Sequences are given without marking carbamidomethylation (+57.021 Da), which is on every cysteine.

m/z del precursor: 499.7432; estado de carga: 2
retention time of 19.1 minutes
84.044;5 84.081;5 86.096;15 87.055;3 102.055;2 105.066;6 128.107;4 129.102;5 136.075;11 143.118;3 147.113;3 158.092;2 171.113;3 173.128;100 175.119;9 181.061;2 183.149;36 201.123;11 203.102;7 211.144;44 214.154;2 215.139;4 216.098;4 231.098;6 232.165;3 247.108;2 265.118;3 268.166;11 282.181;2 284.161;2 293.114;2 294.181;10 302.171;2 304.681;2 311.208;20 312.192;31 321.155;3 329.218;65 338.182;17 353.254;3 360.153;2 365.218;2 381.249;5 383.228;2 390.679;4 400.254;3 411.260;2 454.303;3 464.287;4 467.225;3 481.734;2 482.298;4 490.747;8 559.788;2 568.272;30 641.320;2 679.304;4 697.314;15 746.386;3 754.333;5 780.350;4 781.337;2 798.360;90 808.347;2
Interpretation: SITETEYR
How sure: secure, 99%
Molecular formula: C42H67N11O17 | Precursor mass error: +0.2 ppm | Share of listed intensity explained: 52% | Bonds covered: 6 of 7 | From protein: Fructokinase-like 2 (KIW84_023860, A0A9D4YIK8) | Protein's organism: Pisum sativum | Observed mass: 997.472 Da
Annotated peaks:
84.044;5 [imm(E-H2O)] 84.081;5 [unassigned] 86.096;15 [imm(L/I)] 87.055;3 [unassigned] 102.055;2 [imm(E)] 105.066;6 [unassigned] 128.107;4 [unassigned] 129.102;5 [unassigned] 136.075;11 [imm(Y)] 143.118;3 [unassigned] 147.113;3 [unassigned] 158.092;2 [y1-NH3] 171.113;3 [unassigned] 173.128;100 [a2] 175.119;9 [y1] 181.061;2 [unassigned] 183.149;36 [unassigned] 201.123;11 [b2] 203.102;7 [int TE-CO] 211.144;44 [unassigned] 214.154;2 [unassigned] 215.139;4 [int IT] 216.098;4 [unassigned] 231.098;6 [int TE] 232.165;3 [unassigned] 247.108;2 [unassigned] 265.118;3 [int EY-CO] 268.166;11 [unassigned] 282.181;2 [unassigned] 284.161;2 [b3-H2O] 293.114;2 [int EY] 294.181;10 [unassigned] 302.171;2 [b3] 304.681;2 [unassigned] 311.208;20 [unassigned] 312.192;31 [unassigned] 321.155;3 [y2-NH3] 329.218;65 [unassigned] 338.182;17 [y2] 353.254;3 [unassigned] 360.153;2 [unassigned] 365.218;2 [unassigned] 381.249;5 [unassigned] 383.228;2 [unassigned] 390.679;4 [y6-H2O(2+)] 400.254;3 [unassigned] 411.260;2 [unassigned] 454.303;3 [unassigned] 464.287;4 [unassigned] 467.225;3 [y3] 481.734;2 [unassigned] 482.298;4 [unassigned] 490.747;8 [unassigned] 559.788;2 [unassigned] 568.272;30 [y4] 641.320;2 [unassigned] 679.304;4 [y5-H2O] 697.314;15 [y5] 746.386;3 [unassigned] 754.333;5 [unassigned] 780.350;4 [y6-H2O] 781.337;2 [y6-NH3] 798.360;90 [y6] 808.347;2 [unassigned]

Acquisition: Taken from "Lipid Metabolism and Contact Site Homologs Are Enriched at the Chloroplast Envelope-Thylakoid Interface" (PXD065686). The sample was prepared from Lathyrus oleraceus. Sample details: material: chloroplast membrane fraction; extract: sucrose gradient membrane fraction, in-gel tryptic digest. The proteins had been digested by trypsin. The peptides were measured on Orbitrap Eclipse.